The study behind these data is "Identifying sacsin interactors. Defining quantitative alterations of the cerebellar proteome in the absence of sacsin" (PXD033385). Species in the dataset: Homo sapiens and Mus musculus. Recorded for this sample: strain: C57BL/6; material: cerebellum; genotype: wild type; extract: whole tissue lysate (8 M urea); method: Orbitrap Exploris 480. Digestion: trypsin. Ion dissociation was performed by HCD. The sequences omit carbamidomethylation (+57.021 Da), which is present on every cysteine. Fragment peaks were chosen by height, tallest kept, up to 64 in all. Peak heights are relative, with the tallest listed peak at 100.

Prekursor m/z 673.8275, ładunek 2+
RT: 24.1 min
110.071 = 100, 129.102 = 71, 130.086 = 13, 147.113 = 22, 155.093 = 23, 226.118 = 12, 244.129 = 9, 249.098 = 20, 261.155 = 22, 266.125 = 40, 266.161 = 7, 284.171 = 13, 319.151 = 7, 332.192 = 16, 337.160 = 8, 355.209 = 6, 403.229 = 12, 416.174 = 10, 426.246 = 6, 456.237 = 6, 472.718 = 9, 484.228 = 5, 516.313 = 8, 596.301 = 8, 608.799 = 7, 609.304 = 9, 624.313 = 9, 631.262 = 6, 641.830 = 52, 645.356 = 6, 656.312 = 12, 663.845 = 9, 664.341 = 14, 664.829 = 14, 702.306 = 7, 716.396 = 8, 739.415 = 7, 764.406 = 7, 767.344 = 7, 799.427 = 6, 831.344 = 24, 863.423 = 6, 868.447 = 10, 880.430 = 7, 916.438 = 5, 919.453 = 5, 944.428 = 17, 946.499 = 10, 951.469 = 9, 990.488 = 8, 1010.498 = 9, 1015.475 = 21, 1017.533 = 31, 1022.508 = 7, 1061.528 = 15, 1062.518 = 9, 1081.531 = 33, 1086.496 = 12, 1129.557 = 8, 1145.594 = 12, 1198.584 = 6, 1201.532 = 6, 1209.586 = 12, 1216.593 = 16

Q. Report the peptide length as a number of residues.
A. 12 residues in total.

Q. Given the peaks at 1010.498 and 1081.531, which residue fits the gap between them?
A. Observed 71.033, residue mass 71.037, matched to alanine (A).

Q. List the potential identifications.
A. HQAFM[Oxidation]AELAANK, probability 99%

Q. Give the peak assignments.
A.
H immonium	110.07
y1-H2O	129.10
y1-NH3	130.09
y1	147.11
y2-NH3	244.13
b2-NH3	249.10
y2	261.16
b2	266.13
b3-H2O	319.15
y3	332.19
b3	337.16
y4	403.23
b7^2	416.17
a4	456.24
b8^2	472.72
b4	484.23
y5	516.31
y11-H2O^2	596.30
b5	631.26
precursor-CH4SO^2	641.83
y6	645.36
precursor-H2O^2	664.83
b6	702.31
y7	716.40
b7-CH4SO	767.34
y8-CH4SO	799.43
b7	831.34
y8	863.42
b8-CH4SO	880.43
a8	916.44
b8	944.43
y9-CH4SO	946.50
b9-CH4SO	951.47
y9	1010.50
b9	1015.48
y10-CH4SO	1017.53
b10-CH4SO	1022.51
y10	1081.53
b10	1086.50
y11-CH4SO	1145.59
y11	1209.59
Likely interfering peptide: KSNFEEALAAHK/2 at m/z 672.85, with y2 284.17, y3 355.21, y4 426.25, y8 868.45, b8 919.45, b9 990.49, b10 1061.53, y10 1129.56, b11 1198.58, y11 1216.59